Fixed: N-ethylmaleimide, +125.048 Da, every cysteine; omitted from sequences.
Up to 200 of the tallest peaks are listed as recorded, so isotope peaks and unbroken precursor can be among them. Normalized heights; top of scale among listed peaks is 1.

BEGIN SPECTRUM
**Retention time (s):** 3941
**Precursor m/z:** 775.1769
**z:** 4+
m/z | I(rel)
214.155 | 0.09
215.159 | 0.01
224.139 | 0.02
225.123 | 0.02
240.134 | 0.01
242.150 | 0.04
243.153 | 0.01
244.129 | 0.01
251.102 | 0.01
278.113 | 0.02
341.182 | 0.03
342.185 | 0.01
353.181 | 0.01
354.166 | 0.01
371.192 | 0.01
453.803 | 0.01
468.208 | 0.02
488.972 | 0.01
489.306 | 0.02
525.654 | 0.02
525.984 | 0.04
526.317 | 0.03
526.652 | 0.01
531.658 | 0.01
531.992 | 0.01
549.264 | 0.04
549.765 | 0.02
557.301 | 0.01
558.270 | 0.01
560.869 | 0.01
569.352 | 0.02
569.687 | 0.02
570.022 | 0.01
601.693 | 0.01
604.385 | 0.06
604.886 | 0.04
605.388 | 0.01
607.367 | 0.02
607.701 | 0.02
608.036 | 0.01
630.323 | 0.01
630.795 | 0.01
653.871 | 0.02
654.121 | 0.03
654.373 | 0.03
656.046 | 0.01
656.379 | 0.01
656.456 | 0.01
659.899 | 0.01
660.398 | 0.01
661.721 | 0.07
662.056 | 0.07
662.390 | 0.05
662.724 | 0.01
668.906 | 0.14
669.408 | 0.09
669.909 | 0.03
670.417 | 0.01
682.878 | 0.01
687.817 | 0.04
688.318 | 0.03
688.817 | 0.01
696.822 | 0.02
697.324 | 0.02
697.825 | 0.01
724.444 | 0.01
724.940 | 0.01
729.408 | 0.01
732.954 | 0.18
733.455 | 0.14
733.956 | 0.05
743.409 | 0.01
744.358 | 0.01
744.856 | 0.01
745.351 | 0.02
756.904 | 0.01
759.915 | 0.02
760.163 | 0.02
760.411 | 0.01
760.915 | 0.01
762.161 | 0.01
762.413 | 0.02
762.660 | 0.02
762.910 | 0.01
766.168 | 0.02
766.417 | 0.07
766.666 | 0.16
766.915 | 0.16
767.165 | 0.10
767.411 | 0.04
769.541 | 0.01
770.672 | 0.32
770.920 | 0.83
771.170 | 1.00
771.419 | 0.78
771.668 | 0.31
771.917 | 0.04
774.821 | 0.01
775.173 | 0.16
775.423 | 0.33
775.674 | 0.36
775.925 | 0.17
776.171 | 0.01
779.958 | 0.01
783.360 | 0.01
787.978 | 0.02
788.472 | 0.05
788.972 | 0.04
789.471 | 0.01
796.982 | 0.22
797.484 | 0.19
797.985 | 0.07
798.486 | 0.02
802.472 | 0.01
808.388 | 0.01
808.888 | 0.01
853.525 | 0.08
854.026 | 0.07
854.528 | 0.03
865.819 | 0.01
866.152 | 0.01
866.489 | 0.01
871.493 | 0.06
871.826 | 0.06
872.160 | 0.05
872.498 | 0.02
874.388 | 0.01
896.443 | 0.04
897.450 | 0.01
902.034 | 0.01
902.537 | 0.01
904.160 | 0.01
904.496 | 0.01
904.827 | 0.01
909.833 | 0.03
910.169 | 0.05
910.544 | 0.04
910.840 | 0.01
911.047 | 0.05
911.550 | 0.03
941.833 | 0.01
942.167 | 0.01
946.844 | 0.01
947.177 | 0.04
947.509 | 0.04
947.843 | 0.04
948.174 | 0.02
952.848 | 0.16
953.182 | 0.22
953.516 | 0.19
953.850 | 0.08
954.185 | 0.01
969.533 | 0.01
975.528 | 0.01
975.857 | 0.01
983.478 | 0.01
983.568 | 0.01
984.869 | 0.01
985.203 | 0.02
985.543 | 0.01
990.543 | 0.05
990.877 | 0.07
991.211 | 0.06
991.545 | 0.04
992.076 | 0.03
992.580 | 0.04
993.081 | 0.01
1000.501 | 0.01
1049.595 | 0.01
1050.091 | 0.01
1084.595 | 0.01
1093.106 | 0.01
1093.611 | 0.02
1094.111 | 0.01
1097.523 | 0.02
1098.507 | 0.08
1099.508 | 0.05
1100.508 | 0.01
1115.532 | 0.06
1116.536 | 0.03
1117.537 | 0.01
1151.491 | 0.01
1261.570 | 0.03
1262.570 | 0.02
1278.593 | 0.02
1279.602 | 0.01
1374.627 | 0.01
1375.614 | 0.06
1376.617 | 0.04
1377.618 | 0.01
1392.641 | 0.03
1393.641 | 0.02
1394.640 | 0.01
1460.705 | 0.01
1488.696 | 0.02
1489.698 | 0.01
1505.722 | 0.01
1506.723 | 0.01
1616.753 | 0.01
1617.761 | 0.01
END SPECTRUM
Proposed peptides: {"QLEDGRTLSDYNIQKESTLHLVLRLR": 0.99}
Precursor error: +3.4 ppm
Intensity explained: 86%
Bonds covered: 17 of 25
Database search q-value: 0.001
Stretches of unproven order: G5-L8, T18-L19, V22-R26
Explained peaks: a(2) 214.155, a(2) M+1 215.159, b(2)-H2O 224.139, b(2)-NH3 225.123, b(2) 242.150, b(2) M+1 243.153, int. YN 278.113, b(3)-H2O 353.181, b(3)-NH3 354.166, b(3) 371.192, y(7)++ 453.803, b(4)-H2O 468.208, y(12)+++ 488.972, y(12)+++ M+1 489.306, y(13)+++ 531.658, y(13)+++ M+1 531.992, b(10)-H2O++ 549.264, b(10)-H2O++ M+1 549.765, b(10)++ 558.270, y(9)++ 560.869, y(14)+++ 569.352, y(14)+++ M+1 569.687, y(14)+++ M+2 570.022, y(10)++ 604.385, y(10)++ M+1 604.886, y(10)++ M+2 605.388, y(15)+++ 607.367, y(15)+++ M+1 607.701, y(15)+++ M+2 608.036, b(11)-H2O++ 630.795, y(5) 656.456, y(11)-H2O++ 659.899, y(11)-NH3++ 660.398, y(16)+++ 661.721, y(16)+++ M+1 662.056, y(16)+++ M+2 662.390, y(16)+++ M+3 662.724, y(11)++ 668.906, y(11)++ M+1 669.408, y(11)++ M+2 669.909, b(12)-H2O++ 687.817, b(12)-H2O++ M+1 688.318, b(12)-H2O++ M+2 688.817, b(12)++ 696.822, b(12)++ M+1 697.324, b(12)++ M+2 697.825, y(12)-NH3++ 724.444, y(12)-NH3++ M+1 724.940, y(12)++ 732.954, y(12)++ M+1 733.455, y(12)++ M+2 733.956, b(13)-H2O++ 744.358, b(13)-NH3++ 744.856, b(13)-NH3++ M+1 745.351, y(6) 769.541, prec-H2O++++ 770.672, prec-NH3++++ 770.920, prec-NH3++++ M+1 771.170, prec-NH3++++ M+2 771.419, prec-NH3++++ M+3 771.668, prec++++ 775.173, prec++++ M+1 775.423, prec++++ M+2 775.674, prec++++ M+3 775.925, b(7)-NH3 783.360, y(13)-H2O++ 787.978, y(13)-NH3++ 788.472, y(13)-NH3++ M+1 788.972, y(13)-NH3++ M+2 789.471, y(13)++ 796.982, y(13)++ M+1 797.484, y(13)++ M+2 797.985, y(13)++ M+3 798.486, b(14)-H2O++ 808.388, b(14)-H2O++ M+1 808.888, y(14)++ 853.525, y(14)++ M+1 854.026, y(14)++ M+2 854.528, y(22)+++ 871.493, y(22)+++ M+1 871.826, y(22)+++ M+2 872.160, y(22)+++ M+3 872.498, b(8)-NH3 896.443, b(8)-NH3 M+1 897.450, y(15)-NH3++ 902.034, y(15)-NH3++ M+1 902.537, y(23)+++ 909.833, y(23)+++ M+1 910.169, y(15)++ 910.544, y(15)++ M+1 911.047, y(15)++ M+2 911.550, y(24)+++ 952.848, y(24)+++ M+1 953.182, y(24)+++ M+2 953.516, y(24)+++ M+3 953.850, b(9)-NH3 983.478, y(16)-NH3++ 983.568, y(25)+++ 990.543, y(25)+++ M+1 990.877, y(25)+++ M+2 991.211, y(25)+++ M+3 991.545, y(16)++ 992.076, y(16)++ M+1 992.580, y(16)++ M+2 993.081, b(9) 1000.501, y(17)++ 1049.595, y(17)++ M+1 1050.091, y(18)-NH3++ 1084.595, y(18)++ 1093.106, y(18)++ M+1 1093.611, y(18)++ M+2 1094.111, b(10)-H2O 1097.523, b(10)-NH3 1098.507, b(10)-NH3 M+1 1099.508, b(10)-NH3 M+2 1100.508, b(10) 1115.532, b(10) M+1 1116.536, b(10) M+2 1117.537, b(11)-NH3 1261.570, b(11)-NH3 M+1 1262.570, b(11) 1278.593, b(11) M+1 1279.602, b(12)-H2O 1374.627, b(12)-NH3 1375.614, b(12)-NH3 M+1 1376.617, b(12)-NH3 M+2 1377.618, b(12) 1392.641, b(12) M+1 1393.641, b(12) M+2 1394.640, b(13)-NH3 1488.696, b(13)-NH3 M+1 1489.698, b(13) 1505.722, b(13) M+1 1506.723, b(14)-NH3 1616.753, b(14)-NH3 M+1 1617.761

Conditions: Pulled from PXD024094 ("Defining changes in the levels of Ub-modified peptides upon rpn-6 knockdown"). The sample material stems from Caenorhabditis elegans. Conditions of this sample: material: whole worms; genotype: wild type; time: day 5 of adulthood; extract: diGly (K-ε-GG) peptide enrichment; treatment: vector RNAi (control). Proteins were proteolysed with trypsin. Mass spectrometer: Q Exactive HF. Fragmentation method: HCD.